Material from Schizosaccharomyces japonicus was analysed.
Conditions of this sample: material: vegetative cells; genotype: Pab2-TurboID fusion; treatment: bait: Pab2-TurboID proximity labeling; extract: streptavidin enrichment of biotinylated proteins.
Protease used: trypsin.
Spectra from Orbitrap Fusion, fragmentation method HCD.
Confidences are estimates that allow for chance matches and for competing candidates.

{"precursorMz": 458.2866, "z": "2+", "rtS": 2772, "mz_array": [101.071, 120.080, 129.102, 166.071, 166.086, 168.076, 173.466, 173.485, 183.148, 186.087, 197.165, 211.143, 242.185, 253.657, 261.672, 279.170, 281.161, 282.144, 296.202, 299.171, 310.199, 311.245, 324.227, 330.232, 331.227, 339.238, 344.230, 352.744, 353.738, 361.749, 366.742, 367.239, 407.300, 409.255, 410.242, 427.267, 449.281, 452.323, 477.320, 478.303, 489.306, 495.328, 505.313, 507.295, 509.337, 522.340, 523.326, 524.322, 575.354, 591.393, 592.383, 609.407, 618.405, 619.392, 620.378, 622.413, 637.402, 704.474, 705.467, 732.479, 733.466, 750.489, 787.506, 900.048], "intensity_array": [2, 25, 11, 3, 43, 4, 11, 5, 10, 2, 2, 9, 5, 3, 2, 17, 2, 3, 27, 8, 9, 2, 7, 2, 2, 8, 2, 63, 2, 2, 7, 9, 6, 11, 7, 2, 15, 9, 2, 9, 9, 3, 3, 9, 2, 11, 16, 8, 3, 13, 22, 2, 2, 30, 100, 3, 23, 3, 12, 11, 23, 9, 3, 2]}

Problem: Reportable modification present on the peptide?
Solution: No.

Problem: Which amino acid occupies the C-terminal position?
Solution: Phenylalanine [F].

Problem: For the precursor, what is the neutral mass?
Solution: M = (m/z − 1.00728) × 2 = 914.559 Da.

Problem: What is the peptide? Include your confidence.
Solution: QGLKPIIF (prob. 0.99)

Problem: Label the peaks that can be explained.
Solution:
101.071 a1
120.080 Imm-F
166.086 y1
168.076 b2-H2O
183.148 internal PI-CO
186.087 b2
211.143 internal PI
242.185 internal LK
253.657 b5-H2O 2+
279.170 y2
281.161 b3-H2O
282.144 b3-NH3
299.171 b3
310.199 b6-H2O 2+
324.227 internal PII
339.238 internal LKP
366.742 b7-H2O 2+
409.255 b4-H2O
410.242 b4-NH3
427.267 b4
449.281 precursor-H2O 2+
452.323 internal LKPI
489.306 y4
507.295 b5-NH3
524.322 b5
609.407 a6
619.392 b6-H2O
620.378 b6-NH3
637.402 b6
732.479 b7-H2O
733.466 b7-NH3
750.489 b7
787.506 y7

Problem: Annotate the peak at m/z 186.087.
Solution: The identity of the m/z 186.087 peak is b2: the first 2 residues (QG), charge 1+.

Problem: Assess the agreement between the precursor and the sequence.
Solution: The computed m/z is 458.2867; the error is therefore -0.3 ppm.

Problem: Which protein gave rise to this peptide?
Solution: Pyruvate decarboxylase (SJAG_04842, B6K7W8), residues 467 to 474; it is shared, with other genes numbering 2.

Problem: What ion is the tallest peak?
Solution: The peak at m/z 620.378 belongs to b6-NH3, i.e. the first 6 residues (QGLKPI), charge 1+ after loss of ammonia.